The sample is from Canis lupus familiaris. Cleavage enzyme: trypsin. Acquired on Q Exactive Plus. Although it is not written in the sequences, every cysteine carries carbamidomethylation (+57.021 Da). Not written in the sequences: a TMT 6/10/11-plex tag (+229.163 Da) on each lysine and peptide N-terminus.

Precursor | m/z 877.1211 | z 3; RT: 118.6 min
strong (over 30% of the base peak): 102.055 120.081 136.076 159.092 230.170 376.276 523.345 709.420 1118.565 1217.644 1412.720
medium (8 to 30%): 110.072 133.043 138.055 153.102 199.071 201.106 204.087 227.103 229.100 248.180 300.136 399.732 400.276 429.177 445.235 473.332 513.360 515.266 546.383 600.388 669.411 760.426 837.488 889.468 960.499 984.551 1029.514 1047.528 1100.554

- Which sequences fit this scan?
  GILSCEASAVPMAEFQWFK
Probability: 99%
Could also be: n/a

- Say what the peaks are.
  102.055  imm(E)
120.081  imm(F)
133.043  imm(C(cam))
159.092  imm(W)
201.106  internal PM-CO
229.100  internal PM
230.170  whole tag
300.136  internal PMA
376.276  y(1)
400.276  b(2)
429.177  internal PMAE
513.360  b(3)
523.345  y(2)
600.388  b(4)
709.420  y(3)
760.426  b(5)
837.488  y(4)
889.468  b(6)
960.499  b(7)
984.551  y(5)
1029.514  b(8)-H2O
1047.528  b(8)
1100.554  b(9)-H2O
1118.565  b(9)
1217.644  b(10)
1412.720  y(9)

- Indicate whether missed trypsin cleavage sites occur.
  Missed cleavages: none.

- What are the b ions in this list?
  b2, b3, b4, b5, b6, b7, b8, b9 and b10.